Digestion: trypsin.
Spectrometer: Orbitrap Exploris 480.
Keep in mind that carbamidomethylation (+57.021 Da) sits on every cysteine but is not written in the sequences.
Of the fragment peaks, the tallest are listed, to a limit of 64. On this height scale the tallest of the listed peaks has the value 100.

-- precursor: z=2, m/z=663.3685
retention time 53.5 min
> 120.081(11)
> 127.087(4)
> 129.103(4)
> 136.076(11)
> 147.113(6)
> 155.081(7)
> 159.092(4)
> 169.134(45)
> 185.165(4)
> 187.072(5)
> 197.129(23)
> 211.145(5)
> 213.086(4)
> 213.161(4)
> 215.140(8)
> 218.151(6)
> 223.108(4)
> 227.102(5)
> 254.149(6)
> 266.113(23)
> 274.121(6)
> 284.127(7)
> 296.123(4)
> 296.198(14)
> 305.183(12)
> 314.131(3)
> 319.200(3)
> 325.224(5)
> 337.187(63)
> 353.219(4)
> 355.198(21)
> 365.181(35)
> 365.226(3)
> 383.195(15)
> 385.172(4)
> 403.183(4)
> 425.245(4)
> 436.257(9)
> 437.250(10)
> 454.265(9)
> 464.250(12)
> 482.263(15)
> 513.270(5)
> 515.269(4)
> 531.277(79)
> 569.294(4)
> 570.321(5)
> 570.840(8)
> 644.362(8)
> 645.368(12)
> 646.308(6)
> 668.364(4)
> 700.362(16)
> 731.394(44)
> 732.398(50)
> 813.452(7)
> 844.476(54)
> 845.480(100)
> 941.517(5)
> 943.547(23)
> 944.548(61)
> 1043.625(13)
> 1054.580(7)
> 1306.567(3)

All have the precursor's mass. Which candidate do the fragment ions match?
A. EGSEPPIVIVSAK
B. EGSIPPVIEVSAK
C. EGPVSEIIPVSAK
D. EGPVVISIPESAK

Answer: D
Matched b and y ions per candidate: 4 for A, 4 for B, 7 for C and 12 for D.

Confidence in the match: 0.99
Ion assignments: {"y5": 531.277, "y8": 844.476, "y7": 731.394, "b4-H2O": 365.181, "y9": 943.547, "b3-H2O": 266.113, "a4": 355.198, "b5": 482.263, "b4": 383.195, "internal PVV": 296.198, "b5-H2O": 464.250, "y3": 305.183, "a5": 454.265, "y6": 644.362, "b3": 284.127, "internal GPV": 254.149, "y2": 218.151, "y1": 147.113, "y5-H2O": 513.270, "b2": 187.072, "internal GPVV": 353.219, "internal PESA": 385.172, "y1-H2O": 129.103}